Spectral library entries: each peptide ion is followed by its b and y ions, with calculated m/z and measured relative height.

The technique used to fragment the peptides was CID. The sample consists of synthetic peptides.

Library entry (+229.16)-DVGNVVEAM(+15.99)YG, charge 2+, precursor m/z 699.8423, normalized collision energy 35
> 239.103|14 [y2]
> 345.197|18 [b1]
> 386.138|25 [y3]
> 444.266|7 [b2]
> 457.175|21 [y4]
> 501.287|4 [b3]
> 586.218|89 [y5]
> 615.330|11 [b4]
> 685.286|50 [y6]
> 714.398|32 [b5]
> 784.355|11 [y7]
> 813.467|100 [b6]
> 942.509|64 [b7]
> 955.419|7 [y9]
> 1013.547|54 [b8]
> 1054.487|11 [y10]
> 1160.582|64 [b9]

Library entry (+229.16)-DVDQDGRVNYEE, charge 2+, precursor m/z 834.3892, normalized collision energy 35
> 345.197|7 [b1]
> 444.266|4 [b2]
> 508.254|4 [b7++]
> 555.247|3 [y9++]
> 557.788|3 [b8++]
> 559.292|43 [b3]
> 612.760|4 [y10++]
> 614.810|6 [b9++]
> 653.278|1 [y5]
> 687.351|14 [b4]
> 696.341|5 [b10++]
> 760.863|38 [b11++]
> 802.378|100 [b5]
> 809.379|8 [y6]
> 859.399|4 [b6]
> 866.400|66 [y7]
> 981.427|3 [y8]
> 1109.486|20 [y9]
> 1224.513|4 [y10]
> 1228.612|2 [b9]
> 1323.581|6 [y11]

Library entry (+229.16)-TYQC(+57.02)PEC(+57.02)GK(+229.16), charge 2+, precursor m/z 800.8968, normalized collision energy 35
> 331.218|13 [b1]
> 376.276|14 [y1]
> 433.297|14 [y2]
> 490.231|2 [y6++]
> 494.281|13 [b2]
> 554.260|3 [y7++]
> 593.328|34 [y3]
> 622.340|33 [b3]
> 635.792|4 [y8++]
> 722.370|26 [y4]
> 782.370|100 [b4]
> 819.423|64 [y5]
> 879.423|2 [b5]
> 979.454|38 [y6]
> 1008.466|19 [b6]
> 1107.512|9 [y7]
> 1168.496|6 [b7]
> 1225.518|6 [b8]
> 1270.576|21 [y8]

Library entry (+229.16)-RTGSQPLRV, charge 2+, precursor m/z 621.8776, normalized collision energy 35
> 386.271|6 [b1]
> 428.746|3 [b6++]
> 484.324|6 [y4]
> 485.288|6 [b7++]
> 487.319|3 [b2]
> 544.340|18 [b3]
> 563.338|91 [b8++]
> 612.383|100 [y5]
> 756.436|6 [y7]
> 759.431|3 [b5]
> 857.484|12 [y8]
> 969.568|3 [b7]

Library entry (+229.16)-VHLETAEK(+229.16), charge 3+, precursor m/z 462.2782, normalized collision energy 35
> 233.652|5 [b2++]
> 288.681|3 [y3++]
> 290.194|16 [b3++]
> 329.239|9 [b1]
> 339.205|6 [y4++]
> 354.716|95 [b4++]
> 376.276|44 [y1]
> 403.727|3 [y5++]
> 405.240|38 [b5++]
> 440.758|31 [b6++]
> 466.298|34 [b2]
> 505.318|100 [y2]
> 528.798|1 [y7++]
> 576.355|38 [y3]
> 579.382|15 [b3]
> 677.403|45 [y4]
> 708.424|15 [b4]
> 806.446|5 [y5]
> 809.472|2 [b5]

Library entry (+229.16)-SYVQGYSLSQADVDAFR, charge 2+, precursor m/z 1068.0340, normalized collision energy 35
> 317.202|9 [b1]
> 393.224|73 [y3]
> 480.266|45 [b2]
> 508.251|9 [y4]
> 561.283|3 [y10++]
> 579.334|39 [b3]
> 604.799|6 [y11++]
> 607.320|91 [y5]
> 686.331|3 [y12++]
> 707.393|61 [b4]
> 714.841|3 [y13++]
> 722.347|18 [y6]
> 764.414|36 [b5]
> 778.871|9 [y14++]
> 793.384|21 [y7]
> 828.405|3 [y15++]
> 909.936|9 [y16++]
> 921.442|15 [y8]
> 927.477|45 [b6]
> 1008.474|55 [y9]
> 1014.509|55 [b7]
> 1121.559|27 [y10]
> 1127.593|36 [b8]
> 1208.591|61 [y11]
> 1214.625|21 [b9]
> 1342.684|15 [b10]
> 1371.654|30 [y12]
> 1413.721|18 [b11]
> 1428.675|79 [y13]
> 1528.748|100 [b12]
> 1556.734|30 [y14]
> 1627.817|15 [b13]
> 1655.802|24 [y15]
> 1742.844|85 [b14]
> 1813.881|6 [b15]
> 1818.866|12 [y16]
> 1960.949|6 [b16]

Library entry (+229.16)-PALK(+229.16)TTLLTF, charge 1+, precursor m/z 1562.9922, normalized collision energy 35
> 511.344|4 [b3]
> 868.602|29 [b4]
> 969.650|18 [b5]
> 1052.655|20 [y7]
> 1070.697|32 [b6]
> 1165.739|25 [y8]
> 1183.781|74 [b7]
> 1296.865|100 [b8]
> 1397.913|43 [b9]

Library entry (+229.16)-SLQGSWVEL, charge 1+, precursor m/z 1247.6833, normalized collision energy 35
> 430.286|5 [b2]
> 558.345|17 [b3]
> 615.366|10 [b4]
> 702.398|27 [b5]
> 818.404|1 [y7]
> 888.478|62 [b6]
> 931.488|2 [y8]
> 987.546|92 [b7]
> 1116.589|100 [b8]

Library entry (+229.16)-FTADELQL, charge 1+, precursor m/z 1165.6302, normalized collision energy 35
> 377.239|5 [b1]
> 478.286|6 [b2]
> 549.323|8 [b3]
> 664.350|74 [b4]
> 793.393|73 [b5]
> 906.477|77 [b6]
> 1034.536|100 [b7]

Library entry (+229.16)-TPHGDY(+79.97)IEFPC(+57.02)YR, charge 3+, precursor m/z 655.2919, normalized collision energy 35
> 283.168|7 [b3++]
> 298.136|4 [y4++]
> 311.679|4 [b4++]
> 331.218|10 [b1]
> 338.182|2 [y2]
> 369.193|24 [b5++]
> 371.671|2 [y5++]
> 428.271|3 [b2]
> 436.192|2 [y6++]
> 490.707|69 [b6++]
> 498.213|7 [y3]
> 547.250|38 [b7++]
> 565.330|29 [b3]
> 595.266|81 [y4]
> 611.771|100 [b8++]
> 614.249|3 [y8++]
> 622.351|22 [b4]
> 671.762|6 [y9++]
> 685.305|28 [b9++]
> 700.273|2 [y10++]
> 733.831|2 [b10++]
> 737.378|5 [b5]
> 742.334|53 [y5]
> 768.802|3 [y11++]
> 813.847|1 [b11++]
> 817.329|3 [y12++]
> 871.377|47 [y6]
> 895.378|5 [b12++]
> 980.408|4 [b6]
> 984.461|13 [y7]
> 1093.492|1 [b7]
> 1222.534|3 [b8]
> 1227.490|4 [y8]
> 1342.517|2 [y9]
> 1369.603|2 [b9]
> 1399.539|2 [y10]

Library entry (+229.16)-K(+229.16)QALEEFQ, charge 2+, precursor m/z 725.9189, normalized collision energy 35
> 294.145|4 [y2]
> 450.308|10 [b4++]
> 514.829|40 [b5++]
> 579.350|100 [b6++]
> 587.428|5 [b1]
> 652.884|76 [b7++]
> 715.487|2 [b2]
> 786.524|4 [b3]
> 899.608|6 [b4]
> 1028.651|8 [b5]
> 1157.693|9 [b6]
> 1304.761|5 [b7]

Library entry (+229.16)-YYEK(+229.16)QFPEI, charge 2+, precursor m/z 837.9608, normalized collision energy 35
> 358.197|8 [y3]
> 393.234|8 [b1]
> 505.266|4 [y4]
> 521.802|7 [b4++]
> 556.297|5 [b2]
> 585.832|39 [b5++]
> 633.324|2 [y5]
> 659.366|94 [b6++]
> 685.339|17 [b3]
> 707.892|11 [b7++]
> 772.414|100 [b8++]
> 990.582|14 [y6]
> 1042.597|5 [b4]
> 1119.625|5 [y7]
> 1170.656|13 [b5]
> 1282.688|11 [y8]
> 1317.724|23 [b6]

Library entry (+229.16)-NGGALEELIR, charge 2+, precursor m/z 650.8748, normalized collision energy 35
> 288.203|2 [y2]
> 344.213|18 [b1]
> 401.235|50 [b2]
> 458.256|8 [b3]
> 529.293|32 [b4]
> 530.330|69 [y4]
> 659.372|4 [y5]
> 771.420|73 [b6]
> 772.456|32 [y6]
> 843.493|6 [y7]
> 900.462|100 [b7]
> 957.536|34 [y9]
> 1013.547|54 [b8]
> 1126.631|33 [b9]

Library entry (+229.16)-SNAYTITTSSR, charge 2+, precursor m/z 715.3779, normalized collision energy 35
> 262.151|4 [y2]
> 317.202|21 [b1]
> 349.183|8 [y3]
> 431.245|52 [b2]
> 450.231|15 [y4]
> 502.282|46 [b3]
> 551.278|31 [y5]
> 664.362|27 [y6]
> 665.346|71 [b4]
> 765.410|50 [y7]
> 766.393|100 [b5]
> 879.477|67 [b6]
> 928.473|54 [y8]
> 980.525|44 [b7]
> 999.511|37 [y9]
> 1081.573|13 [b8]
> 1113.553|42 [y10]
> 1168.605|8 [b9]
> 1255.637|17 [b10]